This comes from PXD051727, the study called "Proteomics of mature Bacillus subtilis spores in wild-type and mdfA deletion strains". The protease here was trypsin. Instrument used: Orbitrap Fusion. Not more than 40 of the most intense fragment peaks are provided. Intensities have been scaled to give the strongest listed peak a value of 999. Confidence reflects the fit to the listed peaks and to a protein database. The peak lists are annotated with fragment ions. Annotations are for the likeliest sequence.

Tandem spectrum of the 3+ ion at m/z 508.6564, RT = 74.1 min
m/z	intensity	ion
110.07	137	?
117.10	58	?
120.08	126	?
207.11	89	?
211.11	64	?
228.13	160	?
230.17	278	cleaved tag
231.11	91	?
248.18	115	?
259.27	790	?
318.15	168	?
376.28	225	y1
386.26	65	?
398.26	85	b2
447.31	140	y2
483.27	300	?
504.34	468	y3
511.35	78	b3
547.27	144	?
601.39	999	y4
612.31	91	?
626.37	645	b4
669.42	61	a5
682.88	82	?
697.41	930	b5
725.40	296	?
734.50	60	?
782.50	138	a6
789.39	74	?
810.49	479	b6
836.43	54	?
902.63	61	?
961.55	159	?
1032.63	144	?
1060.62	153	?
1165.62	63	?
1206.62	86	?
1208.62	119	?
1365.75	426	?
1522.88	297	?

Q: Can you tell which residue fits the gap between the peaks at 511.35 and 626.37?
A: A residue mass of 115.03, that of aspartate (D), matches the observed gap of 115.02.

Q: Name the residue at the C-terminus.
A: K, lysine.

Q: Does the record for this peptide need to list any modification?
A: Yes, this peptide carries a TMT 6/10/11-plex tag on the N-terminus and a TMT 6/10/11-plex tag on K11.

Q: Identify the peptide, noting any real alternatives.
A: [TMT6plex]-PAIDAIIPGAK[TMT6plex] 0.99

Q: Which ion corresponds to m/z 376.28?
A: Identity of m/z 376.28: y1 - the last residue (K), charge 1+.

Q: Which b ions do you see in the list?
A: b2, b3, b4, b5 and b6.